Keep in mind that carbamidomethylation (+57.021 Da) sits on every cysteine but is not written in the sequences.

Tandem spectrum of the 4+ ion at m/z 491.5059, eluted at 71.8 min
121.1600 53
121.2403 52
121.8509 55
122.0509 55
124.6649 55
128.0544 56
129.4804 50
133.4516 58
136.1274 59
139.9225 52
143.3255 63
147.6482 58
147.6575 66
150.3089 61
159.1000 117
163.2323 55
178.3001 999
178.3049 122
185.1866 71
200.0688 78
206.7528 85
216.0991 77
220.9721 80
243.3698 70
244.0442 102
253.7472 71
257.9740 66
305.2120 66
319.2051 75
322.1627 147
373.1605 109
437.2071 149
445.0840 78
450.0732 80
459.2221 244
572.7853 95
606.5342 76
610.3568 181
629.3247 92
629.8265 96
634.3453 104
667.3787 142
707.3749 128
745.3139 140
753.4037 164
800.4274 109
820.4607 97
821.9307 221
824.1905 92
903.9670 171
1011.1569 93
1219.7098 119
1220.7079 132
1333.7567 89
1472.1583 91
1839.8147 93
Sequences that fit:
  TLM[+15.9949]ALGSLAVTKNDGHYR (90%)
Theoretical neutral mass: 1961.9993 Da
Precursor error: -2.4 ppm
Bond coverage: 8 of 17
Protein match: Transgelin (TAGLN, Q01995)
Taxon: Homo sapiens
Measured neutral mass: 1961.994 Da
Order not shown by the fragments: T1-S7, A9-T11, D14-G15
Interpreted peaks:
121.1600 53 ?
121.2403 52 ?
121.8509 55 ?
122.0509 55 ?
124.6649 55 ?
128.0544 56 ?
129.4804 50 ?
133.4516 58 ?
136.1274 59 ?
139.9225 52 ?
143.3255 63 ?
147.6482 58 ?
147.6575 66 ?
150.3089 61 ?
159.1000 117 z1
163.2323 55 ?
178.3001 999 ?
178.3049 122 ?
185.1866 71 ?
200.0688 78 ?
206.7528 85 ?
216.0991 77 ?
220.9721 80 ?
243.3698 70 ?
244.0442 102 ?
253.7472 71 ?
257.9740 66 ?
305.2120 66 ?
319.2051 75 ?
322.1627 147 z2
373.1605 109 z6 2+
437.2071 149 z7 2+
445.0840 78 ?
450.0732 80 ?
459.2221 244 z3
572.7853 95 z10 2+
606.5342 76 ?
610.3568 181 c12 2+
629.3247 92 z11 2+
629.8265 96 z11 2+ isotope
634.3453 104 ?
667.3787 142 c13 2+
707.3749 128 c7
745.3139 140 z6
753.4037 164 c15 2+
800.4274 109 ?
820.4607 97 c8
821.9307 221 c16 2+
824.1905 92 ?
903.9670 171 ?
1011.1569 93 ?
1219.7098 119 c12
1220.7079 132 c12 isotope
1333.7567 89 c13
1472.1583 91 ?
1839.8147 93 ?

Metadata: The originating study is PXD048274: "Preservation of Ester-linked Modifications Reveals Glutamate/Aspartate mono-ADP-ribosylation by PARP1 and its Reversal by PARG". Organism(s): Homo sapiens. HPF1KO U2OS cells, 2 mM H2O2 10 min; whole cell or nuclear soluble lysate; acidic Arg-C Ultra digestion (pH 5, 3 h); anti-mono-ADPr peptide IP; Orbitrap Fusion Lumos with FAIMS, adenine-ion-triggered HCD or ETD fragmentation. Sample conditions: strain: U2OS; material: cells; genotype: HPF1 knockout; treatment: hydrogen peroxide; dose: 2 mM; time: 10 min; extract: whole cell lysate, mono-ADP-ribose peptide enrichment. Protease used: trypsin. Spectra were acquired by ETD fragmentation; the instrument was Orbitrap Fusion Lumos.